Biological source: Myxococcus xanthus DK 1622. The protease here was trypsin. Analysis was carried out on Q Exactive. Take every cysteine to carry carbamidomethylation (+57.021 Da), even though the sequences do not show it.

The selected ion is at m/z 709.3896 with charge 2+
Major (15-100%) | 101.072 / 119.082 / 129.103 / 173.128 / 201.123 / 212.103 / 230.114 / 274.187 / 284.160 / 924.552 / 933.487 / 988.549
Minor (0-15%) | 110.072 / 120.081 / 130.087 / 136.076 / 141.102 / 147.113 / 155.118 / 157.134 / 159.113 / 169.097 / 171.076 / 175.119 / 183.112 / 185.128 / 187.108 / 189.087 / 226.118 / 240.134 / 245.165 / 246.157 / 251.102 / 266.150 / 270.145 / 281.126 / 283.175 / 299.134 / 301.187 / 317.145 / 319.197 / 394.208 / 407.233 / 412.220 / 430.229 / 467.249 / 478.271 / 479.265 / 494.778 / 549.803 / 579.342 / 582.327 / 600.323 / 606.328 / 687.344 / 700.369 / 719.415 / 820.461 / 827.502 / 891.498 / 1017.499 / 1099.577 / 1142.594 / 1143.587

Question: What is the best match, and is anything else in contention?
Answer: ISTQPATLQAM(ox)LK, probability 99%

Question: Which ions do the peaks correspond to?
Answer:
| m/z | ion |
|---|---|
| 101.072 | immonium Q |
| 129.103 | y1-H2O |
| 130.087 | y1-NH3 |
| 147.113 | y1 |
| 173.128 | a2 |
| 183.112 | b2-H2O |
| 201.123 | b2 |
| 270.145 | internal PAT |
| 284.160 | b3-H2O |
| 299.134 | internal STQ-H2O |
| 317.145 | internal STQ |
| 407.233 | y3 |
| 412.220 | b4-H2O |
| 430.229 | b4 |
| 478.271 | y4 |
| 494.778 | y9++ |
| 549.803 | y10-H2O++ |
| 582.327 | internal PATLQA |
| 600.323 | y11-H2O++ |
| 606.328 | y5 |
| 719.415 | y6 |
| 820.461 | y7 |
| 827.502 | y8-CH4SO |
| 891.498 | y8 |
| 924.552 | y9-CH4SO |
| 988.549 | y9 |
| 1099.577 | y10-NH3 |

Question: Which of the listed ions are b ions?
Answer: b2 and b4.

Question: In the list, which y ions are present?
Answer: y1, y3, y4, y5, y6, y7, y8 and y9.

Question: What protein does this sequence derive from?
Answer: Penicillin acylase family protein (MXAN_2906, Q1D8A6), residues 122 to 134.